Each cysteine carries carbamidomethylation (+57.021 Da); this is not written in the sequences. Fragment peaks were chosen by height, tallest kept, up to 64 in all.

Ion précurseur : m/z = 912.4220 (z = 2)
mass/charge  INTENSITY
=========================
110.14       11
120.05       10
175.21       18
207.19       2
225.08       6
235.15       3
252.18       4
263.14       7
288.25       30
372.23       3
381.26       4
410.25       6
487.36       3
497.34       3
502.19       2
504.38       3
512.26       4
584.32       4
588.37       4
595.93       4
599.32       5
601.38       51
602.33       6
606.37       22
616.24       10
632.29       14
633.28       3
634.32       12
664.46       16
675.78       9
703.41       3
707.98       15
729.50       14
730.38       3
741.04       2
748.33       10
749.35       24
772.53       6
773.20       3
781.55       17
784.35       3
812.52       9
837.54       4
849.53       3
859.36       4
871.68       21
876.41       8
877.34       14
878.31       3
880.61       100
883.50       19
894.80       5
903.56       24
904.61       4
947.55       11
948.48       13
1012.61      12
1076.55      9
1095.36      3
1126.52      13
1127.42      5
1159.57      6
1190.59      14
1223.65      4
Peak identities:
imm. H: 110.14
y1+: 175.21
a2+: 235.15
b2+: 263.14
y2+: 288.25
b3+: 410.25
y4-NH3+: 487.36
b4+: 497.34
y4+: 504.38
y5-NH3+: 584.32
y10++: 595.93
y5+: 601.38
y5+ isotope: 602.33
a5+: 606.37
b5-H2O+: 616.24
b5+: 634.32
y11++: 664.46
y12++: 707.98
y6+: 729.50
b6+: 748.33
y13++: 781.55
b7-H2O+: 859.36
y7+: 876.41
b7+: 877.34
b7+ isotope: 878.31
prec-H2O++: 903.56
y8+: 947.55
b8+: 948.48
y9+: 1076.55
b9+: 1095.36
y10+: 1190.59
b10+: 1223.65
Proposed peptides:
* FDFSHNEAM(ox)KPSEIR	99%
Mods: oxidation on M9
Elemental formula: C79H118N22O26S
Matched intensity: 54%
Backbone bonds with an ion: 12 of 14
Observed mass: 1822.829 Da
Order not shown by the fragments: F1-D2, S12-E13

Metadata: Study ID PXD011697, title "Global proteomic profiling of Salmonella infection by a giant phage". The sample: organism: Salmonella enterica serovar Typhimurium; material: cells; medium: M9CA medium with glucose. Digested with trypsin. Acquisition was done on Orbitrap Fusion Lumos. MS2 resolution: low (0.5 m/z tolerance).